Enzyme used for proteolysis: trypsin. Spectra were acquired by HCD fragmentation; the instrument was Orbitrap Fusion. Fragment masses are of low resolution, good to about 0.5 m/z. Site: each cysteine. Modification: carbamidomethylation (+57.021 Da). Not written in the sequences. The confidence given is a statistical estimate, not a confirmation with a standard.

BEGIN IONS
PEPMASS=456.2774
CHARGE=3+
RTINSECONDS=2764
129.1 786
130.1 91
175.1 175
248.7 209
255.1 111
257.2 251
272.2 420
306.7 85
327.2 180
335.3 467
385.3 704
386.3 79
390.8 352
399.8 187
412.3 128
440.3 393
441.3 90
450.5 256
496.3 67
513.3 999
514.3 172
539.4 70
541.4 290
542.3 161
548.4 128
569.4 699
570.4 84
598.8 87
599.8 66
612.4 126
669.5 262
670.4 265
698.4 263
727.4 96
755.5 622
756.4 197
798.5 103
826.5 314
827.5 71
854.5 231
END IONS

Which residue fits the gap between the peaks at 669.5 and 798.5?
Measured gap 129.0 versus residue mass 129.0: a match to glutamate (E).

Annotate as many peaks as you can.
y1 +R: 175.1
y2 +P: 272.2
y3 +L: 385.3
y4 +K: 513.3
y4(2+): 257.2
y5 +V: 612.4
y5(2+): 306.7
y6 +G: 669.5
y6(2+): 335.3
y7 +E: 798.5
y7(2+): 399.8
b3 +RLG: 327.2
b4 +I: 440.3
b5 +E: 569.4
b6 +E: 698.4
b7 +G: 755.5
b8 +V: 854.5
b10(2+) +KL: 548.4
y2-NH3: 255.1
y4-NH3: 496.3
b10-H2O(2+): 539.4
a1: 129.1
a4: 412.3
a5: 541.4
p-H2O(3+): 450.5
y3 iso1: 386.3
b4 iso1: 441.3
y4 iso1: 514.3
b5 iso1: 570.4
b7 iso1: 756.4

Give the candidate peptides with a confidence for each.
RLGIEEGVKLPR, probability 0.99

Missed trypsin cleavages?
It contains 2, located after R1 and K9.

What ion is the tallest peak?
Identity of m/z 513.3: y4 - the last 4 residues (KLPR), charge 1+.

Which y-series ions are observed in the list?
y1, y2, y3, y4, y5, y6 and y7.

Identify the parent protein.
Phosphoribosylaminoimidazole-succinocarboxamide synthase (purC, A0A147I058, Sphingomonas sanguinis), residues 104 to 115.